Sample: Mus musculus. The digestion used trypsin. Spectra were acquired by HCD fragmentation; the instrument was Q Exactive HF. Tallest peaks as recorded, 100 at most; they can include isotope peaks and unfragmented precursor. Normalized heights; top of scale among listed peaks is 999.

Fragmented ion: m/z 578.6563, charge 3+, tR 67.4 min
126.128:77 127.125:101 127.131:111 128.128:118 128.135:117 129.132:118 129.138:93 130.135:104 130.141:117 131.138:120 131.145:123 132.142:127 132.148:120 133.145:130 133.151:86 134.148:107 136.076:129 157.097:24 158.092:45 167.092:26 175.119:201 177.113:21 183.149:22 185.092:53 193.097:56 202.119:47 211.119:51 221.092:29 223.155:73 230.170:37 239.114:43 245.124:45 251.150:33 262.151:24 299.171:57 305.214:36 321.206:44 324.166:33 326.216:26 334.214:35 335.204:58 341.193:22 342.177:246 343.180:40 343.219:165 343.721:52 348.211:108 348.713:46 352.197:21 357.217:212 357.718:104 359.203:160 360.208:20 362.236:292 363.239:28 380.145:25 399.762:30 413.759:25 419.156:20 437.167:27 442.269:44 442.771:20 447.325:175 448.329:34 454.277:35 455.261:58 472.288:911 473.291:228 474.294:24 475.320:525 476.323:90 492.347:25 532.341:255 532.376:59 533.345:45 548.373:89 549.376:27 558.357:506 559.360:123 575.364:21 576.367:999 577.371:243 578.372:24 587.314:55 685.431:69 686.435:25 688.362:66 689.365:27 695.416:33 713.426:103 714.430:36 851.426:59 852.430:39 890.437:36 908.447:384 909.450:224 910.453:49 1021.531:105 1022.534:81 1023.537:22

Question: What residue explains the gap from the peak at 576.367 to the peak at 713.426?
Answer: The observed gap, 137.059, agrees with the residue mass of histidine (H), 137.059.

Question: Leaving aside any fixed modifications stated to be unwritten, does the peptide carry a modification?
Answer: Yes, it carries a TMTpro tag on the N-terminus.

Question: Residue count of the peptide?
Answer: It has 13 residues.

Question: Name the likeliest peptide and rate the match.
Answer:
1) [+304.2071]-GITHIGYTDLPSR, almost certain, 99%

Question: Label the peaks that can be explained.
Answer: [(175.119, "y1"), (262.151, "y2"), (359.203, "y3"), (472.288, "y4"), (587.314, "y5"), (688.362, "y6"), (851.426, "y7"), (908.447, "y8"), (1021.531, "y9"), (362.236, "b1"), (475.320, "b2"), (576.367, "b3"), (713.426, "b4"), (357.217, "b4++"), (413.759, "b5++"), (442.269, "b6++"), (158.092, "y1-NH3"), (245.124, "y2-NH3"), (341.193, "y3-H2O"), (342.177, "y3-NH3"), (454.277, "y4-H2O"), (455.261, "y4-NH3"), (890.437, "y8-H2O"), (558.357, "b3-H2O"), (695.416, "b4-H2O"), (348.211, "b4-H2O++"), (447.325, "a2"), (548.373, "a3"), (685.431, "a4"), (157.097, "int PS-CO"), (185.092, "int PS"), (193.097, "int GY-CO"), (211.119, "int TH-CO"), (221.092, "int GY"), (223.155, "int HI-CO"), (239.114, "int TH"), (251.150, "int HI"), (352.197, "int ITH"), (380.145, "int YTD"), (437.167, "int GYTD"), (136.076, "immonium Y"), (305.214, "tag ion"), (126.128, "reporter ion"), (127.125, "reporter ion"), (127.131, "reporter ion"), (128.128, "reporter ion"), (128.135, "reporter ion"), (129.132, "reporter ion"), (129.138, "reporter ion"), (130.135, "reporter ion"), (130.141, "reporter ion"), (131.138, "reporter ion"), (131.145, "reporter ion"), (132.142, "reporter ion"), (132.148, "reporter ion"), (133.145, "reporter ion"), (133.151, "reporter ion"), (134.148, "reporter ion"), (343.180, "y3-NH3 isotope"), (348.713, "b4-H2O++ isotope"), (357.718, "b4++ isotope"), (360.208, "y3 isotope"), (363.239, "b1 isotope"), (442.771, "b6++ isotope"), (448.329, "a2 isotope"), (473.291, "y4 isotope"), (474.294, "y4 2nd isotope"), (476.323, "b2 isotope"), (549.376, "a3 isotope"), (559.360, "b3-H2O isotope"), (577.371, "b3 isotope"), (578.372, "b3 2nd isotope"), (686.435, "a4 isotope"), (689.365, "y6 isotope"), (714.430, "b4 isotope"), (852.430, "y7 isotope"), (909.450, "y8 isotope"), (910.453, "y8 2nd isotope"), (1022.534, "y9 isotope"), (1023.537, "y9 2nd isotope")]